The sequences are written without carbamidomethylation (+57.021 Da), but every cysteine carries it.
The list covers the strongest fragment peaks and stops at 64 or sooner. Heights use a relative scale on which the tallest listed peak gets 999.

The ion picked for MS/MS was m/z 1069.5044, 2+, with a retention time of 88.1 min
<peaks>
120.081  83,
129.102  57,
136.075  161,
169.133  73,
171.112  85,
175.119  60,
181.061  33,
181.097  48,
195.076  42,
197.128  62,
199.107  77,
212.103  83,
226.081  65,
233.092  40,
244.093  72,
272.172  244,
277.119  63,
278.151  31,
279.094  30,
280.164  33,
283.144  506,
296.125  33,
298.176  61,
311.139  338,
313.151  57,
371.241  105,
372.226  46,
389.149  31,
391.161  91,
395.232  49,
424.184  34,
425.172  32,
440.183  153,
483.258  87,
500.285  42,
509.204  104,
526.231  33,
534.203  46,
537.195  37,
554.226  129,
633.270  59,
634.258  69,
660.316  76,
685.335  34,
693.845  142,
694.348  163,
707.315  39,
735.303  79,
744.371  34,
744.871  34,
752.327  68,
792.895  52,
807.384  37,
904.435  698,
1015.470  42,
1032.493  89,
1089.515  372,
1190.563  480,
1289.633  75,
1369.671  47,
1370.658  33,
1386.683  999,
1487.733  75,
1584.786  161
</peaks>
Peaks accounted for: 175.12 = y1; 272.17 = y2; 371.24 = y3; 500.29 = y4; 660.32 = y5; 807.38 = y6; 904.44 = y7; 1032.49 = y8; 1089.52 = y9; 1190.56 = y10; 1289.63 = y11; 1386.68 = y12; 693.85 = y12²⁺; 1487.73 = y13; 744.37 = y13²⁺; 1584.79 = y14; 792.90 = y14²⁺; 311.14 = b2; 440.18 = b3; 554.23 = b4; 752.33 = b6; 483.26 = y4-NH3; 1015.47 = y8-NH3; 685.34 = y12-NH3²⁺; 537.20 = b4-NH3; 633.27 = b5-H2O; 634.26 = b5-NH3; 735.30 = b6-NH3; 283.14 = a2; 526.23 = a4; 169.13 = internal-PV-CO; 171.11 = internal-PT-CO; 181.10 = internal-PT-H2O; 197.13 = internal-PV; 199.11 = internal-PT; 212.10 = internal-NP; 226.08 = internal-EN-H2O; 244.09 = internal-EN; 277.12 = internal-FE; 280.16 = internal-TPV-H2O; 298.18 = internal-TPV; 313.15 = internal-NPT; 389.15 = internal-CEV; 391.16 = internal-FEN; 395.23 = internal-PTPV; 534.20 = internal-PFCE; 120.08 = imm(F); 136.08 = imm(Y); 694.35 = y12²⁺ iso1; 744.87 = y13²⁺ iso1
Rank 1: YFENPTPVTGQPFCEVPR
Confidence: 99%
Mods: only the fixed ones | Molecular formula: C97H140N24O29S | Theoretical neutral mass: 2136.9939 Da | Error: +0.2 ppm | Backbone bonds with an ion: 16 of 17 | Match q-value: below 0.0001 | Protein match: Probable aldehyde dehydrogenase (Rv0458, P9WNY1) | Residues: 36-53 | Neutral mass: 2136.994 Da

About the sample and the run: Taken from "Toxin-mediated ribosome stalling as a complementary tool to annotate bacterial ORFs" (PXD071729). Organism of origin: Mycobacterium tuberculosis H37Rv. Digestion protease: trypsin. Tandem mass spectra were obtained on Orbitrap Eclipse.